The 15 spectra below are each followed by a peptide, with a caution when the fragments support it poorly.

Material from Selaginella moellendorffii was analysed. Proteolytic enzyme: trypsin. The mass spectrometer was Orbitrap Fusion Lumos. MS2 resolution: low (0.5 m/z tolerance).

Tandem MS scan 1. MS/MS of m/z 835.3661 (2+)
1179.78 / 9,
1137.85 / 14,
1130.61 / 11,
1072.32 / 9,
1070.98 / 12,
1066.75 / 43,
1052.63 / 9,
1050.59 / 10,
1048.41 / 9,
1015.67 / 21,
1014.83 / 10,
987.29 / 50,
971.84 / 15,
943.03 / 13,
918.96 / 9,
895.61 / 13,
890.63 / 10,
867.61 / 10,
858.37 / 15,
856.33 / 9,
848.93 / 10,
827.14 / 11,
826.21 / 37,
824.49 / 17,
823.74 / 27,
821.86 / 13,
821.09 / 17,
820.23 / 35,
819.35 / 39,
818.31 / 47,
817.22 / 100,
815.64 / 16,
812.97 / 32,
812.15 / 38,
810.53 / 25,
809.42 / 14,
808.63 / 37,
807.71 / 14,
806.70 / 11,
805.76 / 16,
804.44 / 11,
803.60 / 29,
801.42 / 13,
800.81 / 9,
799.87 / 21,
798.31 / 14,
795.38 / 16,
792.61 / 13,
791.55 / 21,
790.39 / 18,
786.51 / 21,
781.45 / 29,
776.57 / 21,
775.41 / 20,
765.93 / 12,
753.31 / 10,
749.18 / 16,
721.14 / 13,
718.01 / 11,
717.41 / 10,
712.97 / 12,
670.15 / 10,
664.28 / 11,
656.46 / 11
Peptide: DVEFIGNSSGGGGGGGM[Oxidation]R
ID confidence: 90%
Could also be: none
Formula: C66H104N22O27S | Order not shown by the fragments: D1-F4, G6-N7, S9-R18
Identified fragments:
b7	775.41
y10	808.63
prec-H2O²⁺	826.21
y11	895.61
y13	1066.75
y14	1179.78

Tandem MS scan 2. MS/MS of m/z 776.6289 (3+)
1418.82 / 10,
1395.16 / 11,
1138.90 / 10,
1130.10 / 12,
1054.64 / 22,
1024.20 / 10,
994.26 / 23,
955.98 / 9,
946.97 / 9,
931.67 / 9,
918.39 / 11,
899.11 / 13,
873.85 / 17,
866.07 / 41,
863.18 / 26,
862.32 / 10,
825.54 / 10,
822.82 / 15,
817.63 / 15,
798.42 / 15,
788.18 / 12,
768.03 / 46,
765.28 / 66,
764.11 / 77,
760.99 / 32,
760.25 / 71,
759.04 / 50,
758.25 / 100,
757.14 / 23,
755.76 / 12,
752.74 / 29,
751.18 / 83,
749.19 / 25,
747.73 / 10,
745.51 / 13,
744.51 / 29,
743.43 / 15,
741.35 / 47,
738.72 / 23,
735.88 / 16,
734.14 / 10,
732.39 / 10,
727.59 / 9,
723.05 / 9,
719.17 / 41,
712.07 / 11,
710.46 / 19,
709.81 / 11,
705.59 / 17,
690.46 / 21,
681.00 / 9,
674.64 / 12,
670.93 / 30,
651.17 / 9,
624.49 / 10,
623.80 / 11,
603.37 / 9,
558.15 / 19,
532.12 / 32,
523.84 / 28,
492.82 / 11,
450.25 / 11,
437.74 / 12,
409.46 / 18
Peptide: EDGHGDVDGGDGGDGGGGGGGGGGGGGER
ID confidence: 90%
Could also be: none
Formula: C85H126N34O44 | Order not shown by the fragments: E1-V7, G9-G15, G26-R29
Identified fragments:
y11²⁺	409.46
y12²⁺	437.74
y6	532.12
b15²⁺	670.93
b16-H2O²⁺	690.46
b7	710.46
y10-NH3 or y21-H2O²⁺	743.43
y21²⁺	752.74
y10	760.25
b23²⁺	899.11
b24-H2O²⁺	918.39
b25-H2O²⁺	946.97
b25²⁺	955.98

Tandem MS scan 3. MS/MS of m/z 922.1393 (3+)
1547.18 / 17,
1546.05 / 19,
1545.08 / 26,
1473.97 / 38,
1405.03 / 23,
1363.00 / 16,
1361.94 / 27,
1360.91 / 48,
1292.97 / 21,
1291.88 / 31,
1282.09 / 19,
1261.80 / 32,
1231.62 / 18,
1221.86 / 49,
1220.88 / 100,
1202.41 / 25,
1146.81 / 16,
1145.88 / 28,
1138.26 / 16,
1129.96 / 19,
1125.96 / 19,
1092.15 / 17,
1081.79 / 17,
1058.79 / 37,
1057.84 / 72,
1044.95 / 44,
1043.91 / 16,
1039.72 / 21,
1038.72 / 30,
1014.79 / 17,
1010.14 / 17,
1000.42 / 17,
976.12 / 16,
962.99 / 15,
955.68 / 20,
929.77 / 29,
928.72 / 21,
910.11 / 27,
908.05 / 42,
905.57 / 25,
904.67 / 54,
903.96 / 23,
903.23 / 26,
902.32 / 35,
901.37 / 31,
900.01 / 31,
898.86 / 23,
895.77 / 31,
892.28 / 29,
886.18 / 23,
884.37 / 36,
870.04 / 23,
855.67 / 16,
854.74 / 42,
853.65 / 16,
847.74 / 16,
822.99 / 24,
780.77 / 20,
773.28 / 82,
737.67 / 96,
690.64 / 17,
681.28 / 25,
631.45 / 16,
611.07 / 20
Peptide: AFAEAISGWDNVVIAYEPVWAIGTGK
ID confidence: 90%
Could also be: none
Formula: C130H190N30O37 | Order not shown by the fragments: A1-A5, G8-V12, P18-A21, G23-K26
Identified fragments:
y11²⁺	611.07
b13²⁺	681.28
b7	690.64
b14²⁺	737.67
b15²⁺	773.28
b16²⁺	854.74
b17-H2O²⁺	910.11
y9	928.72
y10	1057.84
y10 M+1	1058.79
y20²⁺	1081.79
y21²⁺	1138.26
b21²⁺	1145.88
b22²⁺	1202.41
y11	1220.88
y11 M+1	1221.86
b12	1261.80
y12	1291.88
y12 M+1	1292.97
b13	1360.91
b13 M+1	1361.94
y13	1405.03
b14	1473.97
b15	1545.08
b15 M+1	1546.05

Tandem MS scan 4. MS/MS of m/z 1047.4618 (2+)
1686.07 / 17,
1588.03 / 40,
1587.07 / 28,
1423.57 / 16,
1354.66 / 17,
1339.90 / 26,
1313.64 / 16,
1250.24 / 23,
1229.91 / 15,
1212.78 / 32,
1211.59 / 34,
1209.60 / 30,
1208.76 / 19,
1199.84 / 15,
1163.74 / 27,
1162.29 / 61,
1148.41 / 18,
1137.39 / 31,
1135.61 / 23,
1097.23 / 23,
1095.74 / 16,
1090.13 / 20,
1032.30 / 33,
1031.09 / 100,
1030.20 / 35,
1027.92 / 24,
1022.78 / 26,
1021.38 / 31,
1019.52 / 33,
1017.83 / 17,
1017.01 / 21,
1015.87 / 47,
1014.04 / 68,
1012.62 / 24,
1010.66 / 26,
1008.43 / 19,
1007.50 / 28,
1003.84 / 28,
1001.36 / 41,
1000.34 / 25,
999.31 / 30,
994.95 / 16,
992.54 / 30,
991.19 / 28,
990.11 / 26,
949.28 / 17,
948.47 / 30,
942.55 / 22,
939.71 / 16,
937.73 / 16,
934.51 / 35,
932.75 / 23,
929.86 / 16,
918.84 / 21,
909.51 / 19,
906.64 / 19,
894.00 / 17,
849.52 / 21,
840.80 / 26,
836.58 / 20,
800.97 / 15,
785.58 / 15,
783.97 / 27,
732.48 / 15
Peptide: GFGFVTFEDEESM[Oxidation]ENAIR
ID confidence: 35%
Could also be: none
Identified fragments:
y7	836.58
y10	1209.60

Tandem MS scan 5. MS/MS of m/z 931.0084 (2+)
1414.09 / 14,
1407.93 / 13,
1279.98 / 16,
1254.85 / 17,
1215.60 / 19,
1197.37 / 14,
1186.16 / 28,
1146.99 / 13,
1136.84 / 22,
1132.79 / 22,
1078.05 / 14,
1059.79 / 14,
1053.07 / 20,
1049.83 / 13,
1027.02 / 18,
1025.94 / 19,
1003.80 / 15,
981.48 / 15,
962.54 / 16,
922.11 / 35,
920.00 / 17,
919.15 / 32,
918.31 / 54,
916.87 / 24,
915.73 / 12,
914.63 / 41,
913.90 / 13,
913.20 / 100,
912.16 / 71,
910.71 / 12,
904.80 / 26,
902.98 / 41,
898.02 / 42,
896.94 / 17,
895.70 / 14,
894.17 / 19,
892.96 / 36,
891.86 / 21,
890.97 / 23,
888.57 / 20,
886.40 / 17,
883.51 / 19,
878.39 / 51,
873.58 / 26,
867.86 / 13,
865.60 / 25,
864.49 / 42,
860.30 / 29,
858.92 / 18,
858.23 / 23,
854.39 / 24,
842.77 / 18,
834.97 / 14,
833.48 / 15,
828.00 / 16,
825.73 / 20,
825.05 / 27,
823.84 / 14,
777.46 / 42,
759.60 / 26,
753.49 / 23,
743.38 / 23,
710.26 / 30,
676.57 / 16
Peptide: VILQQM[Oxidation]ELITSTDVVR
ID confidence: 70%
Could also be: none
Identified fragments:
y6	676.57
y7	777.46
y14²⁺	825.05
prec-H2O²⁺	922.11
y9	1003.80
y10	1132.79
y12	1407.93

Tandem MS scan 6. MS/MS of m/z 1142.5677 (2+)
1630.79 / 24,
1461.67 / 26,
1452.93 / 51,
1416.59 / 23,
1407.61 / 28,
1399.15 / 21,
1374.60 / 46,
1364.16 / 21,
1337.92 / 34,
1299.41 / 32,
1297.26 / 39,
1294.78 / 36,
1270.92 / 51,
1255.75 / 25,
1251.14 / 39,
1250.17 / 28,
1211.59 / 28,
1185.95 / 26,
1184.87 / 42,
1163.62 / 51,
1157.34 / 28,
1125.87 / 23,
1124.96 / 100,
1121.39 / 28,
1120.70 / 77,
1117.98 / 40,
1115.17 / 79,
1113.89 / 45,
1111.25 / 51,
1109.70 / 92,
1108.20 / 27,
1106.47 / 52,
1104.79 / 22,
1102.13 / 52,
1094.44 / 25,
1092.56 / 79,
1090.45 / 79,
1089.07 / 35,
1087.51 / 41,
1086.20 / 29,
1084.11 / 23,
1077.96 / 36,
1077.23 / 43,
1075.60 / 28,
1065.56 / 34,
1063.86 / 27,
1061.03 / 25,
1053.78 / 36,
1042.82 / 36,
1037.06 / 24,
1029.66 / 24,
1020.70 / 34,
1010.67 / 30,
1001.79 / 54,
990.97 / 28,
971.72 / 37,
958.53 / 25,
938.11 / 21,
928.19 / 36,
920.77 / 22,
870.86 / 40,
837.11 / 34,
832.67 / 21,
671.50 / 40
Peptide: SSTAAANAAAAAAAAAADANPQSALR
ID confidence: 80%
Could also be: none
Identified fragments:
y6	671.50
b12	958.53
y9	971.72
b13	1029.66
y10	1042.82
y11	1113.89
y12	1184.87
y12 M+1	1185.95
y13	1255.75

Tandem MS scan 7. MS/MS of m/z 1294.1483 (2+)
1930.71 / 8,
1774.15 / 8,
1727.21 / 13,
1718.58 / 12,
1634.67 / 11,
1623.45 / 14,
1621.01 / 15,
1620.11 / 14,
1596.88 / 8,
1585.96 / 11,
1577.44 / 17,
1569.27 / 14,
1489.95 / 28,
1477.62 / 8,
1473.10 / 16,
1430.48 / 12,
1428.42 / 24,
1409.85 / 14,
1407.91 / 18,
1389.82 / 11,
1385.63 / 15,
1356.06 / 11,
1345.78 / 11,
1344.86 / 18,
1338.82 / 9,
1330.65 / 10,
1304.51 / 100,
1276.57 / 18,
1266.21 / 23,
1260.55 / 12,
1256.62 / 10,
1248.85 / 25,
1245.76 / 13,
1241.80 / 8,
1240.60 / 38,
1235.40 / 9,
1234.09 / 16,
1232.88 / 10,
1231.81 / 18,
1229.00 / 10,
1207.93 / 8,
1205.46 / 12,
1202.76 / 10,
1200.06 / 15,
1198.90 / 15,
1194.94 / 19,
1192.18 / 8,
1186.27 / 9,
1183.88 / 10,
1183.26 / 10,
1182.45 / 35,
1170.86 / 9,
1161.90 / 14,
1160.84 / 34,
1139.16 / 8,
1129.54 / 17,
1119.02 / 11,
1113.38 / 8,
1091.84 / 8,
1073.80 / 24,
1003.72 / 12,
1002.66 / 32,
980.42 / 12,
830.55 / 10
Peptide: FTAVSYADLFQLASATAIEMAGGPR
ID confidence: 90%
Could also be: none
Formula: C116H179N29O36S | Order not shown by the fragments: F1-L9, T16-A17, I18-R25
Identified fragments:
y8	830.55
y10	1002.66
y10 M+1	1003.72
y11	1073.80
y12	1160.84
y12 M+1	1161.90
y13	1231.81
y13 M+1	1232.88
b12-H2O	1338.82
y14	1344.86
y14 M+1	1345.78
b13-H2O	1409.85
y15	1473.10
b15	1585.96
y16	1620.11
y16 M+1	1621.01

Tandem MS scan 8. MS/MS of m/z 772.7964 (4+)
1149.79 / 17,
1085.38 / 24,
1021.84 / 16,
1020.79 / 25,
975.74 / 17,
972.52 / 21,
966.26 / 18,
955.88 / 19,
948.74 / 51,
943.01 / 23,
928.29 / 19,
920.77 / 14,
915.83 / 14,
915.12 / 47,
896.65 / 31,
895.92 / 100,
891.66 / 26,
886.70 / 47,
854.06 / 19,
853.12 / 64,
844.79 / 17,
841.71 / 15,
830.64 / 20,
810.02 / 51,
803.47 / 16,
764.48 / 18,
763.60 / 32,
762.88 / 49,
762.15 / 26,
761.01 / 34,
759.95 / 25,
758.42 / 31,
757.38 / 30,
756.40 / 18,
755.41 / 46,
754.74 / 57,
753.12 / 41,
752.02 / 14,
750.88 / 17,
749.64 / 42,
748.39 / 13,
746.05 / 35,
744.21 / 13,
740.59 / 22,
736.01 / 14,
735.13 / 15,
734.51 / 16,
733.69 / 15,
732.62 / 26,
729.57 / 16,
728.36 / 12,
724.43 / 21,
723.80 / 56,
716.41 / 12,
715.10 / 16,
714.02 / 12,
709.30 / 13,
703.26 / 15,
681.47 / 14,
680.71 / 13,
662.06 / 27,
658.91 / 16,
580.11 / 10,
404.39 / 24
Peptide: HHHHQDEDDNEEEEEEEEEEEGTAR
ID confidence: 30%
Could also be: none
Identified fragments:
y4	404.39
b17³⁺	723.80
b19³⁺	810.02
b14²⁺	891.66
b21³⁺	895.92
b23³⁺	948.74
b15²⁺	955.88
b18²⁺	1149.79

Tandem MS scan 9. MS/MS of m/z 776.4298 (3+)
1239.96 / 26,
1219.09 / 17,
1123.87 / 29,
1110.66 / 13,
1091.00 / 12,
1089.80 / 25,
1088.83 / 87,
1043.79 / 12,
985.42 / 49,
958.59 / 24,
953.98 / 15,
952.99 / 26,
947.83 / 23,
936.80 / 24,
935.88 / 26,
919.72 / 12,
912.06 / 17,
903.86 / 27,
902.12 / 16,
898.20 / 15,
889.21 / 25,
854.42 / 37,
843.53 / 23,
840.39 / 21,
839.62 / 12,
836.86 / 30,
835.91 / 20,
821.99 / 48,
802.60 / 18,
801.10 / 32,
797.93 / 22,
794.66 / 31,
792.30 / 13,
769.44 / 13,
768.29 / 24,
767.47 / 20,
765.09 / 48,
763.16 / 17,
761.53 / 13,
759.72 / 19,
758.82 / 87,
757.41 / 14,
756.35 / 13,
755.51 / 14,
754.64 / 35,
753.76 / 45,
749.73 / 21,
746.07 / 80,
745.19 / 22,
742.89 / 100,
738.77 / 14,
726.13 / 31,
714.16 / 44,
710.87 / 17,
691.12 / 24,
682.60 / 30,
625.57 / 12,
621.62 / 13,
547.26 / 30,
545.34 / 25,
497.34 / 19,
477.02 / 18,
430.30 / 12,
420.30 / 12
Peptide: M[Oxidation]APPLVTLISAEPEIQYVALR
ID confidence: 40%
Could also be: none
Identified fragments:
b11-H2O²⁺	547.26
y5	621.62
b6	625.57
y13²⁺	745.19
y6	749.73
b8	839.62
b16²⁺	854.42
b17²⁺	935.88
b18²⁺	985.42
y9	1088.83
y9 M+1	1089.80
b11	1110.66
b12	1239.96

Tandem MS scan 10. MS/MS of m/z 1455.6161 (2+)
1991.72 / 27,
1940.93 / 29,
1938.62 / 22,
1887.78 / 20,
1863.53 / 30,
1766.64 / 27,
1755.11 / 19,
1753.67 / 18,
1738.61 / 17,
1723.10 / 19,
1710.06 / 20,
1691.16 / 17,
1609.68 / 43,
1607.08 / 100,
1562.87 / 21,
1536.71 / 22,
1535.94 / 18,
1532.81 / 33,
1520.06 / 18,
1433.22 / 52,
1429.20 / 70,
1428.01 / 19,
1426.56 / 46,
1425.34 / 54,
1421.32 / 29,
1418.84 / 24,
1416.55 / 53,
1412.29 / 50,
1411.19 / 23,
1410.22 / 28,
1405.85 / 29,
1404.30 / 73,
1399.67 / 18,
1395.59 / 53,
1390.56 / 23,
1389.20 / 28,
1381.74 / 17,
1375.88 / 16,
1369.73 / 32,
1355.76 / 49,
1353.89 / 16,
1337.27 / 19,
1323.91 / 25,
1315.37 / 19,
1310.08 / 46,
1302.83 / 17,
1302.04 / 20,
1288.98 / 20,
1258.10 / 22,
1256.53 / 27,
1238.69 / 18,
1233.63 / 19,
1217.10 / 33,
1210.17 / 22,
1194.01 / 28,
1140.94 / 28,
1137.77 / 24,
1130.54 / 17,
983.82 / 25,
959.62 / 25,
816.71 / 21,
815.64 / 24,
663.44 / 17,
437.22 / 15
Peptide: VIIQEEEEEEEEDGDEEESLIDM[Oxidation]R
ID confidence: 25%
Could also be: none
Identified fragments:
y3 or b4-NH3	437.22
y5	663.44
y16	1940.93

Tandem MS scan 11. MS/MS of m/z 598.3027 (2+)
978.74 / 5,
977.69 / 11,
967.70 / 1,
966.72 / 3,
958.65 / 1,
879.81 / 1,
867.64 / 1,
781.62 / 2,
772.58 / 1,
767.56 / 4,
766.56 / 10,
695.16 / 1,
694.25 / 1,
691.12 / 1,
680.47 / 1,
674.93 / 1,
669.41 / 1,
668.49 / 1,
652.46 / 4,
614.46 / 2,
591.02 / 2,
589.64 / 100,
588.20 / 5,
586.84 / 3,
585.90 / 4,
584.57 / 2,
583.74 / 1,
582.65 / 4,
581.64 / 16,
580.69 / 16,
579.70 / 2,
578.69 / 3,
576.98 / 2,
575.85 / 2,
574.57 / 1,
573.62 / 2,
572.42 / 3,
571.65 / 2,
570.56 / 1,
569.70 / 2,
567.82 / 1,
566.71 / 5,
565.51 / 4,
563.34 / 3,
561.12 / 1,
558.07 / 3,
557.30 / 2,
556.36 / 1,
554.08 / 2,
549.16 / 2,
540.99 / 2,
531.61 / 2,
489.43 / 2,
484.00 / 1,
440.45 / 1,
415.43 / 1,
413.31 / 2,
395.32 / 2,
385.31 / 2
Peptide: QTSINSGTLM[Oxidation]K
ID confidence: 40%
Could also be: none
Identified fragments:
y5	565.51
prec-H2O²⁺	589.64
b6-NH3	614.46
y6	652.46
y7	766.56
y7 M+1	767.56
y9	966.72
y9 M+1	967.70

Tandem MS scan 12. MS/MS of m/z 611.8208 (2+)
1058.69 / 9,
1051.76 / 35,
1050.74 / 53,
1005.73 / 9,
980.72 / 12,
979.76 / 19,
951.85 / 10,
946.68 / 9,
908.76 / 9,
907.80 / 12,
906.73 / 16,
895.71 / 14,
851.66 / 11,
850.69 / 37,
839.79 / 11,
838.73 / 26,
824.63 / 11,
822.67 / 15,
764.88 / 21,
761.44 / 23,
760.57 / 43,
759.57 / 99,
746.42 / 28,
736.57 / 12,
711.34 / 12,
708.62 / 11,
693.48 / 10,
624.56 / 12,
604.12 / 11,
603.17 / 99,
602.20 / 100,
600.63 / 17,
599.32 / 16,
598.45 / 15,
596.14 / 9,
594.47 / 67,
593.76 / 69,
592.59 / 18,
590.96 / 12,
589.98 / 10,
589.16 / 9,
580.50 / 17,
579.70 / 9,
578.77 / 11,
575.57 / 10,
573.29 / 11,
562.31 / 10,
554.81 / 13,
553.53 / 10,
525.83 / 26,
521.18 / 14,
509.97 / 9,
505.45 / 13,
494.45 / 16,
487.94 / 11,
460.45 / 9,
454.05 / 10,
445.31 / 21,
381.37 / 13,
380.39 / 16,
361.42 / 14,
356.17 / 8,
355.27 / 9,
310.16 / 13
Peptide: TAAENEFVTLK
ID confidence: 80%
Could also be: none
Identified fragments:
b4-H2O	355.27
y3	361.42
y4	460.45
b6-H2O	598.45
b6-NH3	599.32
y6	736.57
b7-NH3	746.42
y7	850.69
y7 M+1	851.66
b9-NH3	946.68
y8	979.76
y8 M+1	980.72
y9	1050.74
y9 M+1	1051.76
b10-H2O	1058.69

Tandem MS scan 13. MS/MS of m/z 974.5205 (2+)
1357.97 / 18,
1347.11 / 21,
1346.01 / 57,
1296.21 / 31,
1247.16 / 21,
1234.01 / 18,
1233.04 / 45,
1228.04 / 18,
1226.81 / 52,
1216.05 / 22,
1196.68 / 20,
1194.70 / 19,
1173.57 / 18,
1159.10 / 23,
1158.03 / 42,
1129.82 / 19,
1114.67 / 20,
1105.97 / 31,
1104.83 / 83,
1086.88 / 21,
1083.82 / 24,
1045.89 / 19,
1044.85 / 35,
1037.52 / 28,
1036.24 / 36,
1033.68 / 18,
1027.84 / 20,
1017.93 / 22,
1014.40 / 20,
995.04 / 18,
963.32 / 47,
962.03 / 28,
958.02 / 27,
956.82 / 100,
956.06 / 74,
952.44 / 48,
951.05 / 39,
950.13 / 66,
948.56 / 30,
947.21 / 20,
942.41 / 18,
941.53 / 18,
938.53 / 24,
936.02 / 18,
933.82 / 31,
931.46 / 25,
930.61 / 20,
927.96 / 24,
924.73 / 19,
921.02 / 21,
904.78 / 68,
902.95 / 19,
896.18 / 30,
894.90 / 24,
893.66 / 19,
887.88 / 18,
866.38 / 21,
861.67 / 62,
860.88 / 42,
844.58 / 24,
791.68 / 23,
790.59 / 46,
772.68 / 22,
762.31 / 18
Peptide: IDNM[Oxidation]IIQSISLLDTLDK
ID confidence: 70%
Could also be: none
Identified fragments:
b7	844.58
y15²⁺	860.88
y8	904.78
y9	1017.93
b9	1044.85
b9 M+1	1045.89
y10-H2O	1086.88
y10	1104.83
y10 M+1	1105.97
y11	1233.04
y11 M+1	1234.01
y12	1346.01
y12 M+1	1347.11
b12	1357.97

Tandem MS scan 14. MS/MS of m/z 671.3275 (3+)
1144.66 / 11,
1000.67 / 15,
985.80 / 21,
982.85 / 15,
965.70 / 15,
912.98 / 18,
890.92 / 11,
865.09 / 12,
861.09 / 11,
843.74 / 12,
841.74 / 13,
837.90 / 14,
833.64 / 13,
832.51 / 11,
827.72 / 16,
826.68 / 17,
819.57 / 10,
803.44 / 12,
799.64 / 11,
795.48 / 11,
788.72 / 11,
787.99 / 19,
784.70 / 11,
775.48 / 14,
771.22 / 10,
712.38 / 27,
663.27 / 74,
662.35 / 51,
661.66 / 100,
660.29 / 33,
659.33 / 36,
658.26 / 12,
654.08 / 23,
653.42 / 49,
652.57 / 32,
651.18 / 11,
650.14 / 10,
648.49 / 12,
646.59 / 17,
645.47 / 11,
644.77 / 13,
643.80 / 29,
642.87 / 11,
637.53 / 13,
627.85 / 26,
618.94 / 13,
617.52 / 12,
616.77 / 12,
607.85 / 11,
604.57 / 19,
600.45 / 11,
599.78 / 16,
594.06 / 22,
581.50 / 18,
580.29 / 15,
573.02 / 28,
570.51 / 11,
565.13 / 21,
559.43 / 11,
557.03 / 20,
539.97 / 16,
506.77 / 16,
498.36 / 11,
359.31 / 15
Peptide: SGHLGGYGGDVWYPQPPPK
ID confidence: 30%
Could also be: none
Identified fragments:
b12²⁺	594.06
y6	663.27
b15²⁺	787.99

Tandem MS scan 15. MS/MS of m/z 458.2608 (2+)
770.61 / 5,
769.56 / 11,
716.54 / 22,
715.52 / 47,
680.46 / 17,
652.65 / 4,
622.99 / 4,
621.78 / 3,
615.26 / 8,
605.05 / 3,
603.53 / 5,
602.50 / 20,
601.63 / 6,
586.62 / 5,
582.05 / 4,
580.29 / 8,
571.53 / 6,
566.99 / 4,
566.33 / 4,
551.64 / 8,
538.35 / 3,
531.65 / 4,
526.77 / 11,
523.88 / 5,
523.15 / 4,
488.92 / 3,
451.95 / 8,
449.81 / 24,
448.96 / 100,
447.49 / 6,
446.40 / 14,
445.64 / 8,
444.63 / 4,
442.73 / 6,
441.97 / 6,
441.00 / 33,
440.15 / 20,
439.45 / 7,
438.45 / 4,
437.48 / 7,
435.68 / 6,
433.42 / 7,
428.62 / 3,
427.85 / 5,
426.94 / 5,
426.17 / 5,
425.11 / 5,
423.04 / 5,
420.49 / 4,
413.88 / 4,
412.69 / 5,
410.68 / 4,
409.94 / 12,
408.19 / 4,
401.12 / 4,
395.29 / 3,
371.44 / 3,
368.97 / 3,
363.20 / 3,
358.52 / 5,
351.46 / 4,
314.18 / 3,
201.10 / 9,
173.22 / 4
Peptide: AELQEVVK
ID confidence: 70%
Could also be: none
Identified fragments:
a2	173.22
b2	201.10
prec-H2O²⁺	448.96
b5	571.53
y5	602.50
y5 M+1	603.53
y6	715.52
y6 M+1	716.54
b7	769.56
b7 M+1	770.61